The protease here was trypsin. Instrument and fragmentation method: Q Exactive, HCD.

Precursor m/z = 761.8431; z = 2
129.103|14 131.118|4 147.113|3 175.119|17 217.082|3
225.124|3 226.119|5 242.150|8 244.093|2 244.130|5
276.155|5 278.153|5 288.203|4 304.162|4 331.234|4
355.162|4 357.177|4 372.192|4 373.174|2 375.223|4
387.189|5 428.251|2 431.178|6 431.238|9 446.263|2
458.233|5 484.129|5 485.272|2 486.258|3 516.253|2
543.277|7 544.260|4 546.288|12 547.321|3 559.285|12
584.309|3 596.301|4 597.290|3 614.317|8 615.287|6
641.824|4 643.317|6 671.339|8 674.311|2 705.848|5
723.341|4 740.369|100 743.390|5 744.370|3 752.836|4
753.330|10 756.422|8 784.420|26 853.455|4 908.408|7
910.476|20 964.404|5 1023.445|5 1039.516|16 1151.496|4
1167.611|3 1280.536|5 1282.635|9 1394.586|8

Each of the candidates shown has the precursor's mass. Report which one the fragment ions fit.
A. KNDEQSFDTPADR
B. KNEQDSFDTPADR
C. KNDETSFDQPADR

Option B, KNEQDSFDTPADR. Matched b and y ions per candidate: 8 for A, 11 for B and 4 for C.

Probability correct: 0.99
Peak annotations: y1 at 175.119, b2-NH3 at 226.119, b3-NH3 at 355.162, b3 at 372.192, y4 at 458.233, y5 at 559.285, y6 at 674.311, precursor-H2O(2+) at 752.836, precursor-NH3(2+) at 753.330, y8 at 908.408, b8 at 964.404, y9 at 1023.445, y10 at 1151.496, y11 at 1280.536, y12 at 1394.586